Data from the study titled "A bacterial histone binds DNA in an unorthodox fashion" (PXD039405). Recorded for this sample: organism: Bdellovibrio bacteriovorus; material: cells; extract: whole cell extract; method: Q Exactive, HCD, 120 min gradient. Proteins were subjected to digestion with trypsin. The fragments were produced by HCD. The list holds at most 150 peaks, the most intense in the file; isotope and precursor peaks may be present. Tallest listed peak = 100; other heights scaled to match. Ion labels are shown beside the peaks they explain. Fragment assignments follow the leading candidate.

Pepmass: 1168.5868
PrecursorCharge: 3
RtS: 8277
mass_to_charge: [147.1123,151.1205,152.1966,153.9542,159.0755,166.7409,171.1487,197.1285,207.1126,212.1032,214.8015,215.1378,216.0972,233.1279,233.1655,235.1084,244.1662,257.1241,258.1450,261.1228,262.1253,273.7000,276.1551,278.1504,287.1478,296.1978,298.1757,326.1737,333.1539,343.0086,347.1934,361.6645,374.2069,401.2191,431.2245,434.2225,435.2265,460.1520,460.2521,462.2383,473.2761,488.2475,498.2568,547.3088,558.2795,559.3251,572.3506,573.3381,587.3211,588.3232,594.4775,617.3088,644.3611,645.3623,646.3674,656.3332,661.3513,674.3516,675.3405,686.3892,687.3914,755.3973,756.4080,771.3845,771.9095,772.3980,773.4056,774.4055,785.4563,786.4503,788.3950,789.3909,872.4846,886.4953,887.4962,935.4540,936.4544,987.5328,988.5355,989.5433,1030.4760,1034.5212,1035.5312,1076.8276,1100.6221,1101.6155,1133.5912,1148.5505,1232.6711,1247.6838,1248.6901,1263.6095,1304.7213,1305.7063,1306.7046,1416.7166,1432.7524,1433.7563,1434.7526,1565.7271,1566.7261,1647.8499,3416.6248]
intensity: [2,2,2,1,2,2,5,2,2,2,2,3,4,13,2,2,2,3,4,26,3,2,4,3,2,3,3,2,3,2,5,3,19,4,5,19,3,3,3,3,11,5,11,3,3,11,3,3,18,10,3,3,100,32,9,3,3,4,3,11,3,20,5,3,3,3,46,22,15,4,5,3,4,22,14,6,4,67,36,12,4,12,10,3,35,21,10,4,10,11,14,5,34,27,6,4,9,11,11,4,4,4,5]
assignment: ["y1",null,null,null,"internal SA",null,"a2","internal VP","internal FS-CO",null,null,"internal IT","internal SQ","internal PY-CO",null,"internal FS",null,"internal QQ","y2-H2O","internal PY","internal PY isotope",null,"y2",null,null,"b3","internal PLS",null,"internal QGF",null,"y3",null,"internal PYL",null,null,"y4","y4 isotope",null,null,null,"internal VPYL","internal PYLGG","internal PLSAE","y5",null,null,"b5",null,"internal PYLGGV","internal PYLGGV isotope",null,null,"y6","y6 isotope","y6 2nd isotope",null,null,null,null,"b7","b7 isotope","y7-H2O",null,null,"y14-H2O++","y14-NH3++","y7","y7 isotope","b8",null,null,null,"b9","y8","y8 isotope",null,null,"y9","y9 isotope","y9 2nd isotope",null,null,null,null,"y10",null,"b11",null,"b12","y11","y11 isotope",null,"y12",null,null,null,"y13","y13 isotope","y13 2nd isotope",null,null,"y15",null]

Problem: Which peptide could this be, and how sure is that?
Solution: VVPYLGGVSNFVNDM(ox)TFSQQGFITIEPLSAEK (0.99)

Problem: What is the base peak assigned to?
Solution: The signal at m/z 644.3611 is annotated y6: the last 6 residues (PLSAEK), charge 1+.

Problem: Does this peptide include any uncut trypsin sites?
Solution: None present.

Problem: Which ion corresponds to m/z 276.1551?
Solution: m/z 276.1551, ion y2, the last 2 residues (EK), charge 1+.

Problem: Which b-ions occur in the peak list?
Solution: b3, b5, b7, b8, b9, b11 and b12.